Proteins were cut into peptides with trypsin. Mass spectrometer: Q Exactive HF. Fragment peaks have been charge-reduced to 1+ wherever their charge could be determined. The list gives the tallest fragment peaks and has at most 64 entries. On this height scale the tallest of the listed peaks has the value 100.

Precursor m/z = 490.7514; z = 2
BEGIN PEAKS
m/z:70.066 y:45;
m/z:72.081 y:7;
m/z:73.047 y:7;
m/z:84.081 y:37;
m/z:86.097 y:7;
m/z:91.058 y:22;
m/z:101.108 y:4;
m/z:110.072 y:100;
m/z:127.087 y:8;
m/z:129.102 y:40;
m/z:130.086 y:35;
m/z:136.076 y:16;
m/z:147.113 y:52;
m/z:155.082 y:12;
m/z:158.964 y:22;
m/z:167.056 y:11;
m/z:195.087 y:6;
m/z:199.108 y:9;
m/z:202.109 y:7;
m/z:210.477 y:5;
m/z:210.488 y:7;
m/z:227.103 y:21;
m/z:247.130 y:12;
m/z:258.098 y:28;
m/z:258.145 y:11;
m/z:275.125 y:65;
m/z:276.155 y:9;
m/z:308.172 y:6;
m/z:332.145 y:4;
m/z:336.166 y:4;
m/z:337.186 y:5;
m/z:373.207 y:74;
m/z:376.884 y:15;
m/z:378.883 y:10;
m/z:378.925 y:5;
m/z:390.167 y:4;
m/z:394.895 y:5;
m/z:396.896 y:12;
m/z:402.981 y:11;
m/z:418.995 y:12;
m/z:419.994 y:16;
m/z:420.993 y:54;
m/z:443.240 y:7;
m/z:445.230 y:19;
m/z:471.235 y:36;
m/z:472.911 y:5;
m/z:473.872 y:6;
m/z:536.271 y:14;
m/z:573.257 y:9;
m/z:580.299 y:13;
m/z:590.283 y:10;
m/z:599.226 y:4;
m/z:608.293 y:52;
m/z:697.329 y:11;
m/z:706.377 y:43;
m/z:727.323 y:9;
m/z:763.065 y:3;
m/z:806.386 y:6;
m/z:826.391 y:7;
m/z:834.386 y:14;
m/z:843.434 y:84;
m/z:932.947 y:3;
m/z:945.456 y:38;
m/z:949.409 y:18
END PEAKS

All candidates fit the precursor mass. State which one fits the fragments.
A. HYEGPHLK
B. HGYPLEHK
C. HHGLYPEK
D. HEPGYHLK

HHGLYPEK, candidate C.

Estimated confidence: secure
Assignments: 147.113: y1 +K, 276.155: y2 +E, 373.207: y3 +P, 536.271: y4 +Y, 706.377: y6 +GL, 843.434: y7 +H, 275.125: b2 +HH, 332.145: b3 +G, 445.230: b4 +L, 608.293: b5 +Y, 834.386: b7 +PE, 129.102: y1-H2O, 130.086: y1-NH3, 258.145: y2-H2O, 590.283: b5-H2O, 247.130: a2, 580.299: a5, 195.087: internal-HG, 199.108: internal-PE-CO, 227.103: internal-PE, 308.172: internal-HGL, 390.167: internal-YPE, 471.235: internal-HGLY, 70.066: immonium P, 84.081: immonium K-NH3, 86.097: immonium L/I, 101.108: immonium K, 110.072: immonium H, 136.076: immonium Y